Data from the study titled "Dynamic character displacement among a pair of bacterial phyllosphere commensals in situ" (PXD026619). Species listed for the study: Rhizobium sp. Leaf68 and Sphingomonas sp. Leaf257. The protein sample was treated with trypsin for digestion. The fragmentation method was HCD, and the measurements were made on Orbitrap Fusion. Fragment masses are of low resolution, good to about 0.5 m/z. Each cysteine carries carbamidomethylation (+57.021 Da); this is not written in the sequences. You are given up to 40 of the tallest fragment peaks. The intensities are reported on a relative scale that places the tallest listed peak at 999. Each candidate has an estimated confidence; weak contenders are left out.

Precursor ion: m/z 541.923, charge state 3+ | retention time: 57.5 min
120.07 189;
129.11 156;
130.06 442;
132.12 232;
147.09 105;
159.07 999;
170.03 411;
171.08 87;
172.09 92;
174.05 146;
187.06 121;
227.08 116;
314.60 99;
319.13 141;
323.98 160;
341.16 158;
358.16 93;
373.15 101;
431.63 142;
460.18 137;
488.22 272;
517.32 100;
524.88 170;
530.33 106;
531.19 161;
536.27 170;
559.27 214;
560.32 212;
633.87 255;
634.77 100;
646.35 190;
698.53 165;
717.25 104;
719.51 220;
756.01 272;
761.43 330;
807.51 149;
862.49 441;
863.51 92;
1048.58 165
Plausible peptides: {"WGNFAWTDENQKK": "99%"}
Mods: none
Elemental formula: C74H102N20O22
Explained intensity: 62%
Backbone bonds with an ion: 8 of 12
Order not shown by the fragments: G2-N3, F4-A5, N10-K12
Annotation:
120.07: imm(F)
129.11: y1-H2O
130.06: y1-NH3
147.09: y1
159.07: imm(W)
323.98: y5++
341.16: b3-NH3
358.16: b3
431.63: y7++
488.22: b4-NH3
517.32: y4
524.88: y8++
536.27: precursor-H2O+++
559.27: b5-NH3
633.87: y10++
646.35: y5
719.51: y12++
761.43: y6
862.49: y7
1048.58: y8